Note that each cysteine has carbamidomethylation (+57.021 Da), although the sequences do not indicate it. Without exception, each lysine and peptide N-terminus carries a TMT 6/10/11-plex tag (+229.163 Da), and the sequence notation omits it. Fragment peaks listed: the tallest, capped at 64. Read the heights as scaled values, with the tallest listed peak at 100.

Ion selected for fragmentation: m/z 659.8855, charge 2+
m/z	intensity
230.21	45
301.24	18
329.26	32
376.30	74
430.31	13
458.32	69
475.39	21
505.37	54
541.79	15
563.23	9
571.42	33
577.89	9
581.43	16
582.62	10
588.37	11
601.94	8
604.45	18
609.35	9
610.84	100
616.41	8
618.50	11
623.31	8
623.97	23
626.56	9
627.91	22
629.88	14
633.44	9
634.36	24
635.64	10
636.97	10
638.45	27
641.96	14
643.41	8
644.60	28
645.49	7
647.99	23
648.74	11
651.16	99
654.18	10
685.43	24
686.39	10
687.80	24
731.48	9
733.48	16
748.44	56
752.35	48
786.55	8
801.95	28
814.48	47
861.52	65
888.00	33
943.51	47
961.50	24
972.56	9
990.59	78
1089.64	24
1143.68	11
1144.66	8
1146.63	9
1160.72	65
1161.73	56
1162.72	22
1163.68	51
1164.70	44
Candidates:
1. VELNEEK (99%)
Mods: only the fixed ones
Chemical formula: C52[13C]8H101N11[15N]2O19
Error: +1.4 ppm
Explained intensity: 44%
Cleavages seen: 6 of 6
Organism: Homo sapiens
Residues whose order the peaks leave open: none
Fragment matches: 301.24 a1; 329.26 b1; 376.30 y1; 430.31 a2; 458.32 b2; 505.37 y2; 571.42 b3; 616.41 y3-H2O; 634.36 y3; 651.16 p-H2O++; 685.43 b4; 686.39 b4 iso1; 748.44 y4; 786.55 a5; 814.48 b5; 861.52 y5; 943.51 b6; 972.56 y6-H2O; 990.59 y6

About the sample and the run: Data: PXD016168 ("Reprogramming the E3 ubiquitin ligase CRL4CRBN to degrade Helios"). This one is from Homo sapiens. Urea lysis, reduction/alkylation, methanol/chloroform precipitation, LysC/trypsin digestion, TMT 11-plex labelling, high-pH reversed-phase fractionation into 24 pooled fractions; nanoLC 190 min gradient on Orbitrap Fusion Lumos. Digestion enzyme: trypsin. Which instrument and fragmentation? Orbitrap Fusion Lumos and CID. The fragment scans are low resolution (about ±0.5 m/z).